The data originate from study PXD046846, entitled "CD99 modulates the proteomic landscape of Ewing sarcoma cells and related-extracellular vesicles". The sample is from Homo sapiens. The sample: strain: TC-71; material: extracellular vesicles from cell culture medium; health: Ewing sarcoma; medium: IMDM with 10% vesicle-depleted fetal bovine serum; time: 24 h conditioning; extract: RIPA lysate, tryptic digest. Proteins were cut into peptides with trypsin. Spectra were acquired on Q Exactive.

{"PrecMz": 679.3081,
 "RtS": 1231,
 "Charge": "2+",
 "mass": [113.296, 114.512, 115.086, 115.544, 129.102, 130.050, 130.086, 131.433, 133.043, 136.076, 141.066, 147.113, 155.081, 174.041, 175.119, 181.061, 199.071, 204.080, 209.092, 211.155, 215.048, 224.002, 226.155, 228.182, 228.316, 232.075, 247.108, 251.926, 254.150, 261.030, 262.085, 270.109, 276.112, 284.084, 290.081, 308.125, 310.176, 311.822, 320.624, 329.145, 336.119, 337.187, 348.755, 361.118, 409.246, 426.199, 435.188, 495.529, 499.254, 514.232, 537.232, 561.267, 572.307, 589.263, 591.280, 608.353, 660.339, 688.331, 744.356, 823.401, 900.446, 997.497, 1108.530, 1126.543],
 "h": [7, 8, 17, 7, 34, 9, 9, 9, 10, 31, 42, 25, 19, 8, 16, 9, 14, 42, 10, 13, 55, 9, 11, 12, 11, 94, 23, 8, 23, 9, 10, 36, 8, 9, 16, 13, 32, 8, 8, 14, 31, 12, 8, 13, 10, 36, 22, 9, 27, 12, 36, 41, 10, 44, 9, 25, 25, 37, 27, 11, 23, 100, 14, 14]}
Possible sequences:
* AC[Carbamidomethyl]EPGVD[Carbamidomethyl]YVYK, 90%
Modifications: carbamidomethylation on C2 and carbamidomethylation on D7 | Molecular formula: C60H88N14O20S | Calculated mass: 1356.6020 Da | Bond coverage: 8 of 10 | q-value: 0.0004
Peaks accounted for:
997.497	y8
232.075	b2
589.263	internal PGVD[Carbamidomethyl]Y
204.080	a2
688.331	internal PGVD[Carbamidomethyl]YV
426.199	internal PGVD[Carbamidomethyl]
129.102	y1-H2O
310.176	y2
136.076	immonium Y
499.254	y8++
744.356	y5
147.113	y1
254.150	internal PGV
900.446	y7
435.188	internal VD[Carbamidomethyl]Y
1126.543	y9
1108.530	y9-H2O
329.145	internal GVD[Carbamidomethyl]
361.118	b3
133.043	immonium C(cam)
409.246	y3
572.307	y4
130.086	y1-NH3